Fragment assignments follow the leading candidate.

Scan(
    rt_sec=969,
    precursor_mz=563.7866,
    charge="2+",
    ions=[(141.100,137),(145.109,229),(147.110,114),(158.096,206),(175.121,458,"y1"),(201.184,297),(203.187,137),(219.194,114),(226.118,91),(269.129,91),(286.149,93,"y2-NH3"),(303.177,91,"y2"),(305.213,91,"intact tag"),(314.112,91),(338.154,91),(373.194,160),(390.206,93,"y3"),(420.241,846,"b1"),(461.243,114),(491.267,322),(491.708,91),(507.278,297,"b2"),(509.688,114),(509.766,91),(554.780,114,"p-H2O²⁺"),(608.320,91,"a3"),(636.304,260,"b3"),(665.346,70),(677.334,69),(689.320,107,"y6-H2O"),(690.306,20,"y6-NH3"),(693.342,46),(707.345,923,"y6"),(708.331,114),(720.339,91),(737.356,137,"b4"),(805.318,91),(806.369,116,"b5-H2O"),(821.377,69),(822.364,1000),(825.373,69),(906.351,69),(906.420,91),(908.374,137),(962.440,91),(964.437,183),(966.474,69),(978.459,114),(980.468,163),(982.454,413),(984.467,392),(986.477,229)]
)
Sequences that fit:
- [iTRAQ8plex]-DSETSQR | confident, 99%
Elemental formula: C37[13C]7H75N14[15N]O19
Precursor mass error: +1.6 ppm
Backbone bonds with an ion: 6 of 6
Source protein: Serine hydroxymethyltransferase, mitochondrial (SHMT2, P34897)
Residues: 475-481
Organism: Homo sapiens
Measured neutral mass: 1125.559 Da
Order taken from the database: none

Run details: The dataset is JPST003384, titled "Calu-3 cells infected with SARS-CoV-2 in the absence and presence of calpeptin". Sample organism: Homo sapiens. Sample details: strain: Calu-3; material: cells. Proteins were cut into peptides with trypsin. The measurements were made on TripleTOF 5600.